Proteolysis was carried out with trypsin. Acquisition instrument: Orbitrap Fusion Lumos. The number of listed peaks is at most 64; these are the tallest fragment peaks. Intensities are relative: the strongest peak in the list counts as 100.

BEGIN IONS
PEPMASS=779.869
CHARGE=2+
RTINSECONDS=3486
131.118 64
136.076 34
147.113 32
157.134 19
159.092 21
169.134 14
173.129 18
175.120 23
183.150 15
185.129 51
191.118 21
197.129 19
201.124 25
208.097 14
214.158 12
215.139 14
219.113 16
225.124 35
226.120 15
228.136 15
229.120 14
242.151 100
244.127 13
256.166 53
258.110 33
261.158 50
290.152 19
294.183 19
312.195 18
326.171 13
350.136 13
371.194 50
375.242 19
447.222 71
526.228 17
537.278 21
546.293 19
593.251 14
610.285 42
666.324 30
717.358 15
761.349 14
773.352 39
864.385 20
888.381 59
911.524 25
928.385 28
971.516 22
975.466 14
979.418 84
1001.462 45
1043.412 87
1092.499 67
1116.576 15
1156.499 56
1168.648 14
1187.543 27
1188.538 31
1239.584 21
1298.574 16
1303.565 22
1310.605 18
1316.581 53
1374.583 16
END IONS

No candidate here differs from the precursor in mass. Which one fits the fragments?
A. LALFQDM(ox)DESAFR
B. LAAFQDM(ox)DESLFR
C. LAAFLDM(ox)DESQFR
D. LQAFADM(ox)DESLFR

It's C: LAAFLDM(ox)DESQFR.

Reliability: very high, 99%
Ion assignments:
157.134 a2
175.120 y1
185.129 b2
256.166 b3
290.152 internal AAF
447.222 internal AFLD
537.278 y4
666.324 y5
864.385 y7-CH4SO
928.385 y7
979.418 y8-CH4SO
1043.412 y8
1092.499 y9-CH4SO
1156.499 y9
1303.565 y10
1310.605 y11-CH4SO